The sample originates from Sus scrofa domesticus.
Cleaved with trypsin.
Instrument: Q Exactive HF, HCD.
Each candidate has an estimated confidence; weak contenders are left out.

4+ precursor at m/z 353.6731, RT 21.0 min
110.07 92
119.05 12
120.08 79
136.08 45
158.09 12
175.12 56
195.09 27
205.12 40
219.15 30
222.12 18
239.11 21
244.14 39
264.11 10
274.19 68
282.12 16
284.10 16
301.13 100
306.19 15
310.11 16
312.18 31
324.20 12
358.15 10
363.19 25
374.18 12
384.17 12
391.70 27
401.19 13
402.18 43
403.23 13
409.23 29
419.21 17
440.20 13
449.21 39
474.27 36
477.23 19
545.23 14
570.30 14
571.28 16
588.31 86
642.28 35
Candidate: FVDPGTDRDPHR, 90%
PTMs: none
Elemental formula: C60H90N20O20
Precursor mass error: -0.5 ppm
Intensity explained: 35%
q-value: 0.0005
Protein: Caveolin-2 (CAV2, Q2QLE2)
Residues: 33-44
Organism: Sus scrofa
Measured neutral mass: 1410.663 Da
Peak assignments:
m/z 110.07: imm H
m/z 120.08: imm F
m/z 158.09: y1-NH3+
m/z 175.12: y1+
m/z 205.12: y3++
m/z 219.15: a2+
m/z 312.18: y2+
m/z 409.23: y3+
m/z 440.20: y7-NH3++
m/z 477.23: y8++
m/z 642.28: internal PGTDRD